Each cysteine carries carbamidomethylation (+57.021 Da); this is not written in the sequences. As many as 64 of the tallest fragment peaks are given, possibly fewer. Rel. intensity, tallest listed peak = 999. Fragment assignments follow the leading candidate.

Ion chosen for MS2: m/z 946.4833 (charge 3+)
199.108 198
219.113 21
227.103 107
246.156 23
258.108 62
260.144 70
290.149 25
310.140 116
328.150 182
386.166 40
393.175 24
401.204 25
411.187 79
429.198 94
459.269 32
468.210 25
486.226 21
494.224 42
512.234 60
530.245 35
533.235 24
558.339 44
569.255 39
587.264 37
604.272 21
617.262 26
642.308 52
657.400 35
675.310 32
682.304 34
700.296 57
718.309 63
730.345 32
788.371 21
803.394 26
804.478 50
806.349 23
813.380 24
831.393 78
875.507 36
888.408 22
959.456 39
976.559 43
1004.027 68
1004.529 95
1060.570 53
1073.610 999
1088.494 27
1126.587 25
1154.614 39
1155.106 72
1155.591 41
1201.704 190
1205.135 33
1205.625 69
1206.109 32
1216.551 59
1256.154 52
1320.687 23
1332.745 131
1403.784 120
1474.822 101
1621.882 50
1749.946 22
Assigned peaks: {"199.108": "b2", "219.113": "internal FA", "227.103": "internal PE", "246.156": "y2", "258.108": "internal EQ", "260.144": "internal MK", "290.149": "internal FAA", "310.140": "b3-H2O", "328.150": "b3", "386.166": "internal GAEQ", "401.204": "a4", "411.187": "b4-H2O", "429.198": "b4", "459.269": "y4", "512.234": "b5-H2O", "530.245": "b5", "558.339": "y5", "569.255": "b6-H2O", "587.264": "b6", "617.262": "internal PETTGM", "657.400": "y6", "700.296": "b7-H2O", "718.309": "b7", "803.394": "a8", "804.478": "y7", "813.380": "b8-H2O", "831.393": "b8", "875.507": "y8", "888.408": "b9", "959.456": "b10", "976.559": "y9", "1004.027": "y19(2+)", "1004.529": "y19(2+) iso1", "1060.570": "y20(2+)", "1073.610": "y10", "1088.494": "b11", "1201.704": "y11", "1205.135": "y23(2+)", "1216.551": "b12", "1332.745": "y12", "1403.784": "y13", "1474.822": "y14", "1621.882": "y15", "1749.946": "y16"}
Leading candidate: TPETTGMIGAEQFAAMKPTAFVVNVAR (near certain, 99%)
Calculated monoisotopic mass: 2836.4252 Da | Backbone bonds with an ion: 23 of 26 | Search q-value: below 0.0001 | Observed mass: 2836.428 Da

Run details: Source species: Microbacterium sp. Proteins were proteolysed with trypsin. The data come from Q Exactive HF.